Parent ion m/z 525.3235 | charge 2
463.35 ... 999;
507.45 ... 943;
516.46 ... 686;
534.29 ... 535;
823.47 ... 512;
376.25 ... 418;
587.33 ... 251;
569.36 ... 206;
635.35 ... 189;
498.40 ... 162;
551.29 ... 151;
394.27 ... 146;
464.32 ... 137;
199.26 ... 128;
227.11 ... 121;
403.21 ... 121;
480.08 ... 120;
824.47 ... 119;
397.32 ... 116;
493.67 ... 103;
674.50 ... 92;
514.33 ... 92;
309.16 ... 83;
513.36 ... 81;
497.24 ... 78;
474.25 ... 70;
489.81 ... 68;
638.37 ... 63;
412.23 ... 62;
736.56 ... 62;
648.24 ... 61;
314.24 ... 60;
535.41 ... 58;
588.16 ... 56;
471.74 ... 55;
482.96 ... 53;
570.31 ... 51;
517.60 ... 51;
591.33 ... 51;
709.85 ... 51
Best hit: IISTTASK[TMT6plex], probability 0.99
Molecular formula: C43[13C]4H85N10[15N]O15 | Monoisotopic mass: 1048.6331 Da | Backbone bonds with an ion: 6 of 7 | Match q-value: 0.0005 | Source protein: Vesicle-associated membrane protein-associated protein B/C (VAPB, O95292) | Position in protein: 140-147 | Organism: Homo sapiens
What each peak is: 463.35 y2, 516.46 parent-H2O++, 534.29 y3, 823.47 y6, 376.25 y1, 587.33 b6, 569.36 b6-H2O, 635.35 y4, 464.32 y2 isotope, 199.26 a2, 227.11 b2, 403.21 y6-H2O++, 824.47 y6 isotope, 397.32 b4-H2O, 674.50 b7, 309.16 y4-H2O++, 412.23 y6++, 736.56 y5, 314.24 b3, 535.41 y3 isotope, 588.16 b6 isotope

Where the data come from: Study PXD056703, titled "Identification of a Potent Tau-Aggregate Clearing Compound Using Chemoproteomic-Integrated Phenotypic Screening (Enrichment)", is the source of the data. Source species: Homo sapiens. Sample details: strain: SH-SY5Y; material: cell lysate; extract: streptavidin enrichment of probe-labelled proteins. Protein digestion was performed with trypsin. Run on Orbitrap Fusion Lumos, fragmented with CID. The fragment scans are low resolution (about ±0.5 m/z).